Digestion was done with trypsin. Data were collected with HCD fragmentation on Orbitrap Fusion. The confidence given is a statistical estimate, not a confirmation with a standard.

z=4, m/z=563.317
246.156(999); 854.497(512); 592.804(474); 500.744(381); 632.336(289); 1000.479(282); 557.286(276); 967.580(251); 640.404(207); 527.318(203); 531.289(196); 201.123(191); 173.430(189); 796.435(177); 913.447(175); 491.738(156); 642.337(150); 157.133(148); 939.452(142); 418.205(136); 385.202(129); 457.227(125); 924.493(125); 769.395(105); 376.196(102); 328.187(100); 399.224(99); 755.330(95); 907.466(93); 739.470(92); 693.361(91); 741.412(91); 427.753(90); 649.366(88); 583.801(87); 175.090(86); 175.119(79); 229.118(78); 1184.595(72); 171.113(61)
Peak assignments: 175.119: y1 +R | 246.156: y2 +A | 418.205: y4 +GD | 531.289: y5 +I | 632.336: y6 +T | 769.395: y7 +H | 385.202: y7^2 | 913.447: y9 +GS | 457.227: y9^2 | 1000.479: y10 +S | 500.744: y10^2 | 557.286: y11^2 +L | 1184.595: y12 +A | 592.804: y12^2 | 642.337: y13^2 +V | 527.318: b5 | 640.404: b6 +L | 739.470: b7 +V | 854.497: b8 +D | 427.753: b8^2 | 967.580: b9 +L | 376.196: y7-H2O^2 | 491.738: y10-H2O^2 | 583.801: y12-H2O^2 | 171.113: internal-GL | 201.123: internal-LS | 229.118: internal-LD | 328.187: internal-DLV | 399.224: internal-GLDL
Peptide: LKGLDLVDLVALSGSHTIGDAR
Assignment confidence: high
Elemental formula: C98H168N28O32
Calculated mass: 2249.2379 Da
Backbone bonds with an ion: 15 of 21
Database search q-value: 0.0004
Precursor neutral mass: 2249.239 Da
Order taken from the database: L1-D5, G14-S15, G19-D20